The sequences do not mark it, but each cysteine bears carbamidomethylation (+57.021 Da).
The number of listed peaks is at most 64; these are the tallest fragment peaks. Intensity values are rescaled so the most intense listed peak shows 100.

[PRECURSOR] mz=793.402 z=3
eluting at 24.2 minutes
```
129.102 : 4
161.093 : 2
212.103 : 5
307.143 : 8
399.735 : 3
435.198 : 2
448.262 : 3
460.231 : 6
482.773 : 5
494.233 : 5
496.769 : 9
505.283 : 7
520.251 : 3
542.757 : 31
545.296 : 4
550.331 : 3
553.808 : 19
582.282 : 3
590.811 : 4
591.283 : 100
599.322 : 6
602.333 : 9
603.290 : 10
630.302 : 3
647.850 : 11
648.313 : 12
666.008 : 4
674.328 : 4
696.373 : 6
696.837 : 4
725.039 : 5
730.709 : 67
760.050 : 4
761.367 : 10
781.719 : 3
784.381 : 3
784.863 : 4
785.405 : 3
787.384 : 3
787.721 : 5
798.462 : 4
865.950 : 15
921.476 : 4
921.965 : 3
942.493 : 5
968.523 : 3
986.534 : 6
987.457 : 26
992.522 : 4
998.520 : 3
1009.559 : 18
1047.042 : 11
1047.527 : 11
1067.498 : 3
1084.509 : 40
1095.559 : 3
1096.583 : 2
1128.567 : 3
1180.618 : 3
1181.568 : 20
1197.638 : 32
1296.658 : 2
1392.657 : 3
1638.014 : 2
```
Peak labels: y11^2+ = 591.283 | y20^3+ = 730.709 | y10 = 1084.509 | b11 = 1197.638 | y10^2+ = 542.757 | y9 = 987.457 | y11 = 1181.568 | y16^2+ = 865.950 | b6 = 648.313 | b12^2+ = 647.850 | y19^2+ = 1047.042 | y5 = 603.290 | y7 = 761.367 | y2 = 307.143 | PPHQ internal = 460.231 | b13^2+ = 696.373 | b9 = 986.534 | b11^2+ = 599.322 | p-NH3^3+ = 787.721 | y9^2+ = 494.233 | PN internal = 212.103 | y13^2+ = 696.837 | b11-NH3^2+ = 590.811 | y6 = 674.328 | y1-H2O = 129.102 | b5 = 520.251 | y11-H2O^2+ = 582.282 | y13 = 1392.657 | b11-NH3 = 1180.618 | b9-H2O = 968.523 | y20^2+ = 1095.559 | PKLPN internal = 550.331 | b6-H2O = 630.302 | y3 = 435.198 | a2 = 161.093
Possible sequences:
  TSPPHQPKLPNPPPESAPAQCK	0.99
Mods: only the fixed ones
Formula: C104H164N30O32S
Theoretical neutral mass: 2377.1849 Da
Bond coverage: 13 of 21
Neutral mass: 2377.184 Da
Stretches of unproven order: T1-S2, P4-H5, P7-L9, P10-N11, P14-E15, P18-A19, C21-K22

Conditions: Recorded for this sample: run type: standard. Note that fragmentation was by HCD. No biological sample was used; the peptides were synthesised.